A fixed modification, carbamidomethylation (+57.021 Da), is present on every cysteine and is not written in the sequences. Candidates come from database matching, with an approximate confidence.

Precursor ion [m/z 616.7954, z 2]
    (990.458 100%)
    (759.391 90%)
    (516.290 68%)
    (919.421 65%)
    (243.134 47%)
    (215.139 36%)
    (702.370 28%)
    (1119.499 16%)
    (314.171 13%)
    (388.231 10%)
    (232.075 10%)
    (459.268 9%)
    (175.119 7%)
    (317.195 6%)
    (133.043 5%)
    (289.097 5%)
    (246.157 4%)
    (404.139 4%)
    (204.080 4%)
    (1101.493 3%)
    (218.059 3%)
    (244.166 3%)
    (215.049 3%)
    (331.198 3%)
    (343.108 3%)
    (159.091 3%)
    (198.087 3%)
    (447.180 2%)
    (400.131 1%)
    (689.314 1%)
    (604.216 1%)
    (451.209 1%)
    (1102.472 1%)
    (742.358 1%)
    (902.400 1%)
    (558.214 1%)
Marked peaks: 175.119 [y_1 +R]; 246.157 [y_2 +A]; 317.195 [y_3 +A]; 388.231 [y_4 +A]; 459.268 [y_5 +A]; 516.290 [y_6 +G]; 702.370 [y_7 +W]; 759.391 [y_8 +G]; 919.421 [y_9 +C]; 990.458 [y_10 +A]; 1119.499 [y_11 +E]; 243.134 [b_2 +LE]; 314.171 [b_3 +A]; 742.358 [y_8-NH3]; 902.400 [y_9-NH3]; 1101.493 [y_11-H2O]; 1102.472 [y_11-NH3]; 215.139 [a_2]; 204.080 [internal-AC-CO]; 218.059 [internal-CG]; 232.075 [internal-AC]; 289.097 [internal-ACG]; 404.139 [internal-CGW]; 133.043 [Imm-C(cam)]; 159.091 [Imm-W]
Rank 1: LEACGWGAAAAR - confident
PTMs: only the fixed ones
Molecular formula: C52H81N17O16S
Theoretical neutral mass: 1231.5768 Da
Error: -0.4 ppm
Matched intensity: 96%
Cleavages seen: 11 of 11
From protein: N-terminal acetyltransferase B complex subunit MDM20 homolog (LOC113502879, A0A7E5WIA1)
Taxon: Trichoplusia ni
Residues the ladder does not order: none

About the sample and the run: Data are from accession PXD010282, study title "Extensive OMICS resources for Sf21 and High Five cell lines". The study covers Spodoptera frugiperda and Trichoplusia ni. The peptides result from digestion with trypsin. The software merged each recognised isotope cluster into one peak at charge 1.